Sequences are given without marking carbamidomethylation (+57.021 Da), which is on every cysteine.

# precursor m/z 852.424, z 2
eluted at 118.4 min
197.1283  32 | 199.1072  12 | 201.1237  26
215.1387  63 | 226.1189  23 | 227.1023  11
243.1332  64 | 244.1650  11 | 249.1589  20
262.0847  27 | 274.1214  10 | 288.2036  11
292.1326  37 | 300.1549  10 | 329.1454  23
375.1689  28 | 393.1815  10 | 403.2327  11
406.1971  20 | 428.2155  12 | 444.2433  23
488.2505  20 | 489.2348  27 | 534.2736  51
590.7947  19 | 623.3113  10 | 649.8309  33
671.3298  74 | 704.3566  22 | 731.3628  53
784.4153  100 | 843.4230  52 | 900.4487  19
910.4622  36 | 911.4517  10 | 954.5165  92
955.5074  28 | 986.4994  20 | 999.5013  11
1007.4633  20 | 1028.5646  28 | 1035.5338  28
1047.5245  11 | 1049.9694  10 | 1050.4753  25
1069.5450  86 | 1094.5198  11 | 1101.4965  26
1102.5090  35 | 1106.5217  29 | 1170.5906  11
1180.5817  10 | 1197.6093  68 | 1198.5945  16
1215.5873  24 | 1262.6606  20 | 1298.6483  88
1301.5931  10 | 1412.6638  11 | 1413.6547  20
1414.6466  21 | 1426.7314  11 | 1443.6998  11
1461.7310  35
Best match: ELYTQN(deam)GILHMLDR
Estimated probability: 99%
PTMs: deamidation on N6
Formula: C74H118N20O24S
Calculated mass: 1702.8349 Da
Bond coverage: 9 of 13
From protein: RNA polymerase II subunit A C-terminal domain phosphatase SSU72 (SSU72, Q9NP77)
Residues: 74-87
Neutral mass: 1702.833 Da
Residues the ladder does not order: E1-L2, G7-I8, L12-R14
Peak identities:
215.14: a2
243.13: b2
403.23: y3
406.20: b3
489.23: b4-H2O
534.27: y4
590.79: y10-NH3++
649.83: y11++
671.33: y5
731.36: y12++
784.42: y6
843.42: prec-H2O++
954.52: y8
1069.55: y9
1170.59: b10
1180.58: y10-NH3
1197.61: y10
1298.65: y11
1443.70: y12-H2O
1461.73: y12

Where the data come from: The origin of the sample is Homo sapiens. The sample: run type: fraction series; material: cell lysate tryptic digest; method: 2D SCX-RP UHPLC-MS/MS, long gradients; fraction: SCX 50 mM salt step. Enzyme used for proteolysis: trypsin. Fragmented by HCD.